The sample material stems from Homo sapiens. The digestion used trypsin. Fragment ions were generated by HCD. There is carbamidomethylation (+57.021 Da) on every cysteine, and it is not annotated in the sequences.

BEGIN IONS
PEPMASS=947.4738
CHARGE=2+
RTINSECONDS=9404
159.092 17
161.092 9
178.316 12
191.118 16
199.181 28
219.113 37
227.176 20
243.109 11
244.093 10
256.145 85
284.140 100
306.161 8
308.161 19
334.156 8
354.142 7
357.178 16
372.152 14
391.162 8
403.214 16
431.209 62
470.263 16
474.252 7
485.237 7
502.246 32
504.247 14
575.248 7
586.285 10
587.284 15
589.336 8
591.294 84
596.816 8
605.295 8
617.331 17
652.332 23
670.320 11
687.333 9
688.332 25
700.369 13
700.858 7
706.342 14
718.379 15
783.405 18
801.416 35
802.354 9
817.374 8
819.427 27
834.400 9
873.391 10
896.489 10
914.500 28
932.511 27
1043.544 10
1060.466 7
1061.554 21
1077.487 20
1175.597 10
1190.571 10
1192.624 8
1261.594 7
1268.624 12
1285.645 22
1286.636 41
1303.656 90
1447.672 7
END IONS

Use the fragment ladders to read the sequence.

The precursor at m/z 947.4738, charge 2+, has a neutral mass of 1892.933 Da.

y series from the C-terminal end, starting value H2O + H+ (19.018):
y2 161.092: +142.074 = tentatively A + A
y3 308.161: +147.069 = F
y5 591.294: +283.133 = possibly P + W
How far from the last y ion to MH+? 1302.65 = a stretch that the mass alone does not identify

b series (read from the N-terminus; start 1.007, a proton):
b2 227.176: +226.169 = tentatively L/I + L/I
b(n) 470.263: +243.087 = possibly D + Q, or E + N, or G + W
b(n) 617.331: +147.068 = F
b(n) 718.379: +101.048 = T
b(n) 819.427: +101.048 = T
b(n) 932.511: +113.084 = L/I
b(n) 1061.554: +129.043 = E
b(n) 1175.597: +114.043 = N
b(n) 1303.656: +128.059 = Q

Result: (226.169 Da)(243.087 Da)FTTLENQ(283.133 Da)F(142.074 Da), incomplete where a mass is shown. Each L may be isoleucine.

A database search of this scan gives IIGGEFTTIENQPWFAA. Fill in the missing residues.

226.169 Da is II, whose residues add up to 226.168.
243.087 Da is GGE, whose residues add up to 243.086.
283.133 Da is PW, whose residues add up to 283.132.
142.074 Da is AA, whose residues add up to 142.074.
Peptide mass: 1892.931 Da (calculated).

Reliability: confident
Explained peaks: 159.092 [imm(W)], 161.092 [y2], 191.118 [internal FA-CO], 199.181 [a2], 219.113 [internal FA], 227.176 [b2], 243.109 [internal NQ], 244.093 [internal EN], 256.145 [internal PW-CO], 284.140 [internal PW], 306.161 [internal WF-CO], 308.161 [y3], 334.156 [internal WF], 354.142 [internal ENQ-H2O], 357.178 [internal IEN], 372.152 [internal ENQ], 391.162 [internal GGEF], 431.209 [internal PWF], 470.263 [b5], 485.237 [internal IENQ], 502.246 [internal PWFA], 589.336 [a6], 591.294 [y5], 617.331 [b6], 700.369 [b7-H2O], 718.379 [b7], 801.416 [b8-H2O], 819.427 [b8], 914.500 [b9-H2O], 932.511 [b9], 1043.544 [b10-H2O], 1061.554 [b10], 1175.597 [b11], 1285.645 [b12-H2O], 1286.636 [b12-NH3], 1303.656 [b12]